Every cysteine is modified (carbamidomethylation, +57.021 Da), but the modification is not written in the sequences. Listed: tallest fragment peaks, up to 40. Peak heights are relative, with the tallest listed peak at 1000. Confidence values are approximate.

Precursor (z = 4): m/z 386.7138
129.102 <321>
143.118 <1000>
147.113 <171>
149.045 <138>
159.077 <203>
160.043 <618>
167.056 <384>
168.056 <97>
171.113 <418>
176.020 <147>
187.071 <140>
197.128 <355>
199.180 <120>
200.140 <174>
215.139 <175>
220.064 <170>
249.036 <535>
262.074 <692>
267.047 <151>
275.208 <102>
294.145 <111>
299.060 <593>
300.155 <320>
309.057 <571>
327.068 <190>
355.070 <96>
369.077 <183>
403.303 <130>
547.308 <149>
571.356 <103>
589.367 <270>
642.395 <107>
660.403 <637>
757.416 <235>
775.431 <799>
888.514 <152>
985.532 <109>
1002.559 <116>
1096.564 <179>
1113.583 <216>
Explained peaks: y1 +K (147.11) | y2 +K (275.21) | y3 +K (403.30) | y5 +AD (589.37) | y5+++ (197.13) | y6 +A (660.40) | y7 +D (775.43) | y8 +I (888.51) | y9 +N (1002.56) | b2 +GI (171.11) | b3 +E (300.16) | y1-H2O (129.10) | y5-H2O (571.36) | y6-H2O (642.40) | y7-H2O (757.42) | y9-NH3 (985.53) | y10-H2O (1113.58) | a2 (143.12) | int(DA-CO) (159.08) | int(DA) (187.07)
Suggested sequence: GIELENIDAADKKK (firm, 99%)
Modified residues: none | Chemical formula: C66H114N18O24 | Precursor error: +0.5 ppm | Explained intensity: 52% | Bonds covered: 10 of 13 | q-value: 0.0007 | Order taken from the database: G1-I2, L4-E5, A10-D11

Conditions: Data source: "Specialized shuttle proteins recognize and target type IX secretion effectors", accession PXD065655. Taxonomy: Flavobacterium johnsoniae. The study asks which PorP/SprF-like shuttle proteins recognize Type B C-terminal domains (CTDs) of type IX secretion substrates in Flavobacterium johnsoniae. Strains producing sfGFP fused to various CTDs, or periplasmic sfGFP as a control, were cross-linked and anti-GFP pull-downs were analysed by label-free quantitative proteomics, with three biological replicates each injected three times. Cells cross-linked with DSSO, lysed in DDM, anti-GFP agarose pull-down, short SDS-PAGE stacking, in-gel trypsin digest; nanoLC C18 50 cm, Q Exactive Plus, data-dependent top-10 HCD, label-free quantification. Sample conditions: strain: CJ1827 (streptomycin-resistant derivative of ATCC 17061); material: cell lysate; medium: Casitone Yeast Extract (CYE); extract: anti-GFP co-immunoprecipitation after DSSO cross-linking. The enzyme used for digestion was trypsin. Mass spectrometer used: Q Exactive Plus. Fragments with a clear isotope pattern were recalculated as singly charged ions.